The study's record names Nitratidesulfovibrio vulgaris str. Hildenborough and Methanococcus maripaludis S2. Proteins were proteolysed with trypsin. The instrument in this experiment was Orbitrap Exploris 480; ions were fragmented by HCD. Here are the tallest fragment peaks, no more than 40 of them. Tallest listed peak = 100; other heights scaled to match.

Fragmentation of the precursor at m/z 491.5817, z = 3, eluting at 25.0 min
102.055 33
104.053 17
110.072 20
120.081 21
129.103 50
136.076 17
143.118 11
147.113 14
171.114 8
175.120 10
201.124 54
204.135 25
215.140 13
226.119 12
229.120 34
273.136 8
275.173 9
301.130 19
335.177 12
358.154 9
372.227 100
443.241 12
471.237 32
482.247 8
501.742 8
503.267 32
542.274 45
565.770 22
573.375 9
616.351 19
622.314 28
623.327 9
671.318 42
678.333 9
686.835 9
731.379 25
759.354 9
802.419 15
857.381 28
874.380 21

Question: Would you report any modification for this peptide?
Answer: No, nothing to report.

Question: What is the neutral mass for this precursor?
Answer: Multiplying (m/z − 1.00728) by 3 gives a neutral mass of 1471.723 Da.

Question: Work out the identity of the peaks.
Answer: 372.227 (y4), 201.124 (y2-17), 129.103 (y1-18), 542.274 (b5), 671.318 (b6), 229.120 (DL internal), 102.055 (imm. E), 471.237 (b4), 503.267 (y5), 857.381 (b8), 731.379 (y7), 110.072 (imm. H), 301.130 (b2), 616.351 (y6), 104.053 (imm. M), 136.076 (imm. Y), 802.419 (y8), 147.113 (y1), 443.241 (a4), 226.119 (PGA internal), 143.118 (GL-28 internal), 275.173 (y3), 358.154 (b3), 171.114 (GL internal), 273.136 (a2)

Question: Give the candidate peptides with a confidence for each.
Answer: HYGLAEADLMPGAK
Assignment confidence: high
Next best: -

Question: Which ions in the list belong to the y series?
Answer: y1, y3, y4, y5, y6, y7 and y8.

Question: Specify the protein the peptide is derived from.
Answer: Uncharacterized protein (DVU_1986, Q72AK6, Nitratidesulfovibrio vulgaris), residues 109 to 122.